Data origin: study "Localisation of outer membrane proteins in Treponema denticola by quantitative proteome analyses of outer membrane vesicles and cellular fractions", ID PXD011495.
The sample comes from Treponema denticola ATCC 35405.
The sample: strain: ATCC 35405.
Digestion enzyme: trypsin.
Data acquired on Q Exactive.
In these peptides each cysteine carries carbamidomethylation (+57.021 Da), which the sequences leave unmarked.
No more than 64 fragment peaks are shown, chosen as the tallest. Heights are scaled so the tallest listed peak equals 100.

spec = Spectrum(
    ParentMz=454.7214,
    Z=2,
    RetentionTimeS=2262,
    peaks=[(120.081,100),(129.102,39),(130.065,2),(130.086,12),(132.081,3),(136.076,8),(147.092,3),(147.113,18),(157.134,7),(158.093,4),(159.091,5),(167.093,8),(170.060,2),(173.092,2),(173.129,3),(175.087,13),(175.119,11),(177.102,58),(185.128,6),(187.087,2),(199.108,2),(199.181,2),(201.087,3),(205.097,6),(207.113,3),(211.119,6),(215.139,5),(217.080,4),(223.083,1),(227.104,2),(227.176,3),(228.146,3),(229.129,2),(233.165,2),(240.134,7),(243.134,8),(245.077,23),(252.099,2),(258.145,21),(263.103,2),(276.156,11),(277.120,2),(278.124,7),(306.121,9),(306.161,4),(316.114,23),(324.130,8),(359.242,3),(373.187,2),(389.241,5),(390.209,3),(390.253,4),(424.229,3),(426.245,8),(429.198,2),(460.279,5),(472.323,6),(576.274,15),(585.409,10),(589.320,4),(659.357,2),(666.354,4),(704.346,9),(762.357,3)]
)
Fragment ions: 120.081 [immonium F] | 177.102 [a2] | 129.102 [y1-H2O] | 245.077 [internal-DE] | 316.114 [internal-DEA] | 258.145 [y2-H2O] | 147.113 [y1] | 130.086 [y1-NH3] | 276.156 [y2] | 704.346 [y6] | 243.134 [internal-IE] | 157.134 [internal-AI-CO] | 205.097 [b2] | 185.128 [internal-AI] | 389.241 [y3] | 215.139 [internal-IE-CO] | 460.279 [y4] | 589.320 [y5] | 217.080 [internal-DE-CO] | 201.087 [internal-EA] | 187.087 [b2-H2O] | 429.198 [internal-DEAI] | 173.092 [internal-EA-CO] | 263.103 [internal-FD]
Putative IDs:
#1 GFDEAIEK (99%)
Mods: none
Molecular formula: C40H61N9O15
Calculated mass: 907.4287 Da
Mass error: -0.5 ppm
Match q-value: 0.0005
Source protein: Lipoprotein, putative (TDE_1021, Q73NY0)
Protein's organism: Treponema denticola
Neutral mass: 907.428 Da